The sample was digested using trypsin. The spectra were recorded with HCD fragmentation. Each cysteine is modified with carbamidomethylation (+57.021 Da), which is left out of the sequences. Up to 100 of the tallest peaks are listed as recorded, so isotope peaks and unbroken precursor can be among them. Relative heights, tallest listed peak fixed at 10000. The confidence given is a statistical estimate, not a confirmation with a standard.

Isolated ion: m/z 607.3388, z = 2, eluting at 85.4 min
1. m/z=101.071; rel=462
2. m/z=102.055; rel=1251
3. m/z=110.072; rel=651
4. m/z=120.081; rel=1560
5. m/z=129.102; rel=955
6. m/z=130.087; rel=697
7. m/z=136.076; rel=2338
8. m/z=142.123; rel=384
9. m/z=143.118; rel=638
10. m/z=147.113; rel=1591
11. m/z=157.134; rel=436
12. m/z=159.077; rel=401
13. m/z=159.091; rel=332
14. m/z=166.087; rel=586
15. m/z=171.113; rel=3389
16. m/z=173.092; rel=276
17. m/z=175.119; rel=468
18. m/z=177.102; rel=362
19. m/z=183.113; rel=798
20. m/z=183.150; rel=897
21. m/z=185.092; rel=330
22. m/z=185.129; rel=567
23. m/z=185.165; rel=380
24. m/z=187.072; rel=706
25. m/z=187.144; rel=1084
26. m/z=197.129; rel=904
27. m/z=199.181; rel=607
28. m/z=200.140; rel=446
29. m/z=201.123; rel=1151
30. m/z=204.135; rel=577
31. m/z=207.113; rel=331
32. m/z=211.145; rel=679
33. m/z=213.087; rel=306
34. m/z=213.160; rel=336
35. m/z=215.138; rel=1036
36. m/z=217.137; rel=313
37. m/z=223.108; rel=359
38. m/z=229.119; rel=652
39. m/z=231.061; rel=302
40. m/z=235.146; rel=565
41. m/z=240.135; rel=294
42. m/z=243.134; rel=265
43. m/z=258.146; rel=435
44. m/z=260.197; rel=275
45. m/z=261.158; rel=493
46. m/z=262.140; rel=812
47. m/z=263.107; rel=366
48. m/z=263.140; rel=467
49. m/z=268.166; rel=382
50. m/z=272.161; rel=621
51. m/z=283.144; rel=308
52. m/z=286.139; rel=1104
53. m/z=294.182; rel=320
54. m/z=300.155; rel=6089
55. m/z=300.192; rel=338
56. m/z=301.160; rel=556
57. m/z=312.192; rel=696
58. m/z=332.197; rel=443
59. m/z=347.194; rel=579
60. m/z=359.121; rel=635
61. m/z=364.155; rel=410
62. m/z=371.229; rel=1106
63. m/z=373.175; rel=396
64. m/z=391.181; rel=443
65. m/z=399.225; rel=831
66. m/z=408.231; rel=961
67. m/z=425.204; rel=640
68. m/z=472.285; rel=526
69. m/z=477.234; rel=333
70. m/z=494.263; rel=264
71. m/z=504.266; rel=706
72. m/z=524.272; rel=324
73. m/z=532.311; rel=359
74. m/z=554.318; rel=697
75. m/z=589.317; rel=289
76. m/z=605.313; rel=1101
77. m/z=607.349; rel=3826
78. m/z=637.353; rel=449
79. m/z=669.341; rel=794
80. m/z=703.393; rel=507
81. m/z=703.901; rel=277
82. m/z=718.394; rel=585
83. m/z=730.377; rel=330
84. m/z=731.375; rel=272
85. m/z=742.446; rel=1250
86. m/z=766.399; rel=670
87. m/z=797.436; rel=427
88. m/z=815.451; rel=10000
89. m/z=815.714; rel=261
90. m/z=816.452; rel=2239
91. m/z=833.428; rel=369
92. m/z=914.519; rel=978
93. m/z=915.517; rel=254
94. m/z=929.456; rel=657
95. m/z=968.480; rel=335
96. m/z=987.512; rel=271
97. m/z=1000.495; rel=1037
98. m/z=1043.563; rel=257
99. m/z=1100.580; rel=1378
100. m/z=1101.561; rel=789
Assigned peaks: 147.113 y1 +K | 262.140 y2 +D | 391.181 y3 +E | 504.266 y4 +L | 605.313 y5 +T | 718.394 y6 +L | 815.451 y7 +P | 408.231 y7++ | 914.519 y8 +V | 1043.563 y9 +E | 1100.580 y10 +G | 171.113 b2 +LG | 300.155 b3 +E | 399.225 b4 +V | 129.102 y1-H2O | 130.087 y1-NH3 | 373.175 y3-H2O | 797.436 y7-H2O | 143.118 a2 | 272.161 a3 | 371.229 a4 | 159.077 GE-CO internal | 183.150 PL-CO internal | 187.072 GE internal | 197.129 VP internal | 201.123 EV-CO internal | 211.145 PL internal | 229.119 EV internal | 243.134 LE internal | 286.139 GEV internal | 294.182 PLT-H2O internal | 312.192 PLT internal | 554.318 PLTLE internal | 669.341 PLTLED internal | 102.055 imm E | 301.160 b3 13C | 816.452 y7 13C | 915.517 y8 13C
Candidate: LGEVPLTLEDK 99%
Modifications: none
Chemical formula: C54H92N12O19
Theoretical neutral mass: 1212.6602 Da
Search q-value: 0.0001
Observed mass: 1212.663 Da
Likely also present: LTAYELVYDK (2+, m/z 607.82): 215.138 b2 | 425.204 y3 | 524.272 y4 | 637.353 y5 | 766.399 y6 | 929.456 y7 | 1000.495 y8